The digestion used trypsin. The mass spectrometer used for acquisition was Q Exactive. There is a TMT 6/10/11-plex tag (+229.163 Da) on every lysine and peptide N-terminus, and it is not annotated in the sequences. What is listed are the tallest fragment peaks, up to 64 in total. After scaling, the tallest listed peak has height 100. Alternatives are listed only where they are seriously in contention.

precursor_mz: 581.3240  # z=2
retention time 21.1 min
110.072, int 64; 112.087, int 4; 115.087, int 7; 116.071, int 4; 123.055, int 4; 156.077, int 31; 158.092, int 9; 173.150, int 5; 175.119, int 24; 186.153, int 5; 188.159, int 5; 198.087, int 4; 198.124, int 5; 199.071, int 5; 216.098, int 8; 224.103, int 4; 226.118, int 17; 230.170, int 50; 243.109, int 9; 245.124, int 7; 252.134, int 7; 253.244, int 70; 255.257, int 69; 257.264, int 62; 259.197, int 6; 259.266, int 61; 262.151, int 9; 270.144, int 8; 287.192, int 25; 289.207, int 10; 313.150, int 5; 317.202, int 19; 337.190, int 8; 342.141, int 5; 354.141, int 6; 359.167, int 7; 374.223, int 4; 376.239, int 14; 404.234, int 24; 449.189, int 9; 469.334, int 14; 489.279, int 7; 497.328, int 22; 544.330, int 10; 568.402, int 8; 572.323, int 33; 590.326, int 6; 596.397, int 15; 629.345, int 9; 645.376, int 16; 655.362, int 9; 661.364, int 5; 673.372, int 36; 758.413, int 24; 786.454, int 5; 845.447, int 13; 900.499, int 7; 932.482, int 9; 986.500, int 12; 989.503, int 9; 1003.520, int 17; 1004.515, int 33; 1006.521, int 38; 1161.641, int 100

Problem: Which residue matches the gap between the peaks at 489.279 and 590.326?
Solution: A gap of 101.047 fits threonine (T), residue mass 101.048.

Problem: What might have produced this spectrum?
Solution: {"SSPATLNSR": "near certain"}

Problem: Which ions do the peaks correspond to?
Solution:
- imm(R-NH3), 112.087
- y1-NH3, 158.092
- y1, 175.119
- cleaved tag, 230.170
- y2-NH3, 245.124
- internal PAT-H2O, 252.134
- y2, 262.151
- internal PAT, 270.144
- a1, 289.207
- b1, 317.202
- y3-NH3, 359.167
- a2, 376.239
- b2, 404.234
- y4, 489.279
- a4, 544.330
- b4, 572.323
- y5, 590.326
- a5, 645.376
- b5-H2O, 655.362
- y6, 661.364
- b5, 673.372
- y7, 758.413
- b6, 786.454
- y8, 845.447
- b7, 900.499
- prec, 1161.641

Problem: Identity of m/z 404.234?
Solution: The ion b2 gives the peak at m/z 404.234; it corresponds to the first 2 residues (SS), charge 1+.

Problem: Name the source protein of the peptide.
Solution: Trypsin (P00761, Sus scrofa), residues 99 to 107.